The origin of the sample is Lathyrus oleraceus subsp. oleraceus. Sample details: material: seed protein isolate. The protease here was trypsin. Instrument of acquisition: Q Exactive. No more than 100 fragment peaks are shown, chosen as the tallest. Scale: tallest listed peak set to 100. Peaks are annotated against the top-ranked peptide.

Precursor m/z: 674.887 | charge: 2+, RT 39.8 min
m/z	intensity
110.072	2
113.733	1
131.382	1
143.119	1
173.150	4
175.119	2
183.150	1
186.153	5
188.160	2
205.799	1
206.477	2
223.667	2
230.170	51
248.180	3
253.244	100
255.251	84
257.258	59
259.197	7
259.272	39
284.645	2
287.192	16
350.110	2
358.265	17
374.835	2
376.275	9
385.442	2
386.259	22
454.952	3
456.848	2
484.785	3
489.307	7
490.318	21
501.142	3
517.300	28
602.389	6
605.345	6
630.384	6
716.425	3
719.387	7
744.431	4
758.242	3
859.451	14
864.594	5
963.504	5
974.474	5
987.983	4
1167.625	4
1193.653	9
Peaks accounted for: 376.275 -> y1 +K[TMT6plex], 490.318 -> y2 +N, 605.345 -> y3 +D, 719.387 -> y4 +N, 963.504 -> y6 +ML, 287.192 -> b1 +[TMT6plex]-G, 386.259 -> b2 +V, 517.300 -> b3 +M, 630.384 -> b4 +L, 744.431 -> b5 +N, 859.451 -> b6 +D, 259.197 -> a1, 358.265 -> a2, 489.307 -> a3, 602.389 -> a4, 230.170 -> intact tag
Best candidate: [TMT6plex]-GVMLNDNK[TMT6plex]
Confidence in the match: tentative
Also possible: [TMT6plex]-GVMINDNK[TMT6plex] (tentative)
The I/L forms fit the peaks equally well.
Measured neutral mass: 1347.759 Da